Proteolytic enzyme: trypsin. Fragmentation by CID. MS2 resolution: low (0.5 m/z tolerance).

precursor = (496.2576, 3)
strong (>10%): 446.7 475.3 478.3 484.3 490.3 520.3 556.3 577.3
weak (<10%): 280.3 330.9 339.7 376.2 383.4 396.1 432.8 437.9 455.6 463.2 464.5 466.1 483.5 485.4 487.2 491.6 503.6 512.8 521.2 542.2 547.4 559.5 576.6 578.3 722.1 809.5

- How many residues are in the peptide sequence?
  Residue count: 11.

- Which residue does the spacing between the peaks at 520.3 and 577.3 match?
  Gap 57.0: glycine (G), residue mass 57.0.

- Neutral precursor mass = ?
  1485.751 Da, obtained as 3 × (m/z − 1.00728).

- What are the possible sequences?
  [TMT6plex]-ASC[Carbamidomethyl]SSSTGGSK[TMT6plex], probability 99%

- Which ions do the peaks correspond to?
  - y1, 376.2
- b7-H2O++, 446.7
- b7++, 455.6
- y2, 463.2
- b8-H2O++, 475.3
- b8++, 484.3
- precursor-H2O+++, 490.3
- b9++, 512.8
- y3, 520.3
- y3 iso1, 521.2
- b10-H2O++, 547.4
- b10++, 556.3
- y4, 577.3
- y4 iso1, 578.3
- b6, 809.5

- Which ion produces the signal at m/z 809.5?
  Ion: b6. m/z: 809.5. Corresponds to the first 6 residues (ASCSSS), charge 1+.

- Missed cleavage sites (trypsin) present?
  Missed sites: 0.

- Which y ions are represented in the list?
  y1, y2, y3 and y4.